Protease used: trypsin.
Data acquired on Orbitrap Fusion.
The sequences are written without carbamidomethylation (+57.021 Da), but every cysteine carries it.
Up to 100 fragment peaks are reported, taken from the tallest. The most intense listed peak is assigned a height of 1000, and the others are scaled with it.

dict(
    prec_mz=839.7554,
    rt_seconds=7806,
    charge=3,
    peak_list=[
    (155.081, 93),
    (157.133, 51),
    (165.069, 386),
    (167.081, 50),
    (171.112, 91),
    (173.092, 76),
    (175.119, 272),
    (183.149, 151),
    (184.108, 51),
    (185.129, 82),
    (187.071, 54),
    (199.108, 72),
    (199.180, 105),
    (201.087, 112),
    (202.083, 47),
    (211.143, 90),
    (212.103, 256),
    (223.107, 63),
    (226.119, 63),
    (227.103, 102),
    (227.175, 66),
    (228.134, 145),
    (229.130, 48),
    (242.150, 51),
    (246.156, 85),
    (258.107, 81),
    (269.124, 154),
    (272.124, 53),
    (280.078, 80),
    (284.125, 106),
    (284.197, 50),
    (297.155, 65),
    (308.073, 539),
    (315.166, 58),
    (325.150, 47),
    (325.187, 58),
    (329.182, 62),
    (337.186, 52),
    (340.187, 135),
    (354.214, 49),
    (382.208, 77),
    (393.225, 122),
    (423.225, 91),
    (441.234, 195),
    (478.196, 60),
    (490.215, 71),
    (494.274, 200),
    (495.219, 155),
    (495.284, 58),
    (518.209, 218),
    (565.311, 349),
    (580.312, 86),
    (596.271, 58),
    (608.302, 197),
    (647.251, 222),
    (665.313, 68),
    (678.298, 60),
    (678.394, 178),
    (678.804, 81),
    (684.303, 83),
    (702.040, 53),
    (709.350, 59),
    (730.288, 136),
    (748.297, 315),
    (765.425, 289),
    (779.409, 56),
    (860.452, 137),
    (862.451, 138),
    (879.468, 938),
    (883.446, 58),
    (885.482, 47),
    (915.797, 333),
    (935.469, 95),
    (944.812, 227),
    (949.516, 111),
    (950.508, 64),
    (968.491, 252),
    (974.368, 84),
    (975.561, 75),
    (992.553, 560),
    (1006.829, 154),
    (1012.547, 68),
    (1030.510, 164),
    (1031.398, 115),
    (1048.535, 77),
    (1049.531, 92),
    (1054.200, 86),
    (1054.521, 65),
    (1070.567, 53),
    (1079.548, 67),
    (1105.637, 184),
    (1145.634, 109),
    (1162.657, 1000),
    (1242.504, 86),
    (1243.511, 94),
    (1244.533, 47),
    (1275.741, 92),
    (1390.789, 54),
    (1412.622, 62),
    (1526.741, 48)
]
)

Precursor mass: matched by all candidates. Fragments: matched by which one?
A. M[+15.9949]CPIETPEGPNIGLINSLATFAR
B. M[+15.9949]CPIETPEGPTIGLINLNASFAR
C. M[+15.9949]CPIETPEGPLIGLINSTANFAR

A (M[+15.9949]CPIETPEGPNIGLINSLATFAR). Ion types: b and y; matched: 19 for A, 9 for B and 9 for C.

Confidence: 99%
Labelled peaks: 155.081 -> internal-GP; 157.133 -> internal-LA-CO; 171.112 -> internal-IG; 173.092 -> internal-AT; 175.119 -> y1; 183.149 -> internal-PI-CO; 184.108 -> internal-PN-CO; 185.129 -> internal-LA; 187.071 -> internal-EG; 199.108 -> internal-TP; 199.180 -> internal-LI-CO; 202.083 -> internal-NS; 211.143 -> internal-PI; 212.103 -> internal-PN; 227.103 -> internal-PE; 227.175 -> internal-LI; 228.134 -> internal-NI; 229.130 -> y2-NH3; 246.156 -> y2; 269.124 -> internal-GPN; 280.078 -> a2; 284.125 -> internal-PEG; 284.197 -> internal-IGL; 297.155 -> internal-INS-H2O; 308.073 -> b2; 315.166 -> internal-INS; 325.187 -> internal-PNI; 340.187 -> internal-PIE; 382.208 -> internal-GPNI; 393.225 -> y3; 441.234 -> internal-PIET; 490.215 -> a4; 494.274 -> y4; 495.219 -> internal-PEGPN; 518.209 -> b4; 565.311 -> y5; 608.302 -> internal-PEGPNI; 647.251 -> b5; 678.394 -> y6; 684.303 -> b6-CH4SO; 730.288 -> b6-H2O; 748.297 -> b6; 765.425 -> y7; 879.468 -> y8; 885.482 -> y17²⁺; 992.553 -> y9; 1105.637 -> y10; 1145.634 -> y11-NH3; 1162.657 -> y11; 1242.504 -> b11; 1243.511 -> b11+i; 1275.741 -> y12; 1412.622 -> b13